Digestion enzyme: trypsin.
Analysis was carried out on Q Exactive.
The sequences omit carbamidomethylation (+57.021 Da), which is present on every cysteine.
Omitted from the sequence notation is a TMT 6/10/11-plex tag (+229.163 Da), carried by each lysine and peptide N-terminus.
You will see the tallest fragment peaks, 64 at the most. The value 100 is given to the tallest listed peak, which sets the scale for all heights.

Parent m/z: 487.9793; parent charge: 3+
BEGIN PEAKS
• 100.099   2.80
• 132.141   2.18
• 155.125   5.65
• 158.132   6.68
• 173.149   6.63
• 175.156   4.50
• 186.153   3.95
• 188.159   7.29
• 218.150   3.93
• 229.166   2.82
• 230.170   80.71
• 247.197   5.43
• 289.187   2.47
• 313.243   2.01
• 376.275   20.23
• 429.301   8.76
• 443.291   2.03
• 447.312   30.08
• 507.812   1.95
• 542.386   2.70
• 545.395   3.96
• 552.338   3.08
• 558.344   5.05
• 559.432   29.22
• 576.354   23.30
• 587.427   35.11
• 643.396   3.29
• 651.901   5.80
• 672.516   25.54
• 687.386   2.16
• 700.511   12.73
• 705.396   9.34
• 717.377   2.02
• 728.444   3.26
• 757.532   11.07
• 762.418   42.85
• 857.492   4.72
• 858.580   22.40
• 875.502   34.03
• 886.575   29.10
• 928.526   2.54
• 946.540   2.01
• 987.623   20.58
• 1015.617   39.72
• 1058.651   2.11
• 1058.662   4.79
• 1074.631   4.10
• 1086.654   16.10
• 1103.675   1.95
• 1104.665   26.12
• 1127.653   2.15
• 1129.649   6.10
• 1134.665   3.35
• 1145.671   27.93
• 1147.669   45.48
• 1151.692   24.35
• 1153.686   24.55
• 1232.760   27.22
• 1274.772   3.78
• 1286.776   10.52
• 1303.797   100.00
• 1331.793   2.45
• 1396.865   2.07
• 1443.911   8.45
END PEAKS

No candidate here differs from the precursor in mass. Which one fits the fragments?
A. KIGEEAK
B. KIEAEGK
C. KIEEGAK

Option A. In terms of matched b and y ions, the counts are 12 for A, 6 for B and 8 for C.

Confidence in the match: very high
Labelled peaks:
230.170	cleaved tag
376.275	y1
429.301	y2-H2O
447.312	y2
558.344	y3-H2O
559.432	a1
576.354	y3
587.427	b1
672.516	a2
687.386	y4-H2O
700.511	b2
705.396	y4
757.532	b3
762.418	y5
857.492	y6-H2O
858.580	a4
875.502	y6
886.575	b4
987.623	a5
1015.617	b5
1058.662	a6
1086.654	b6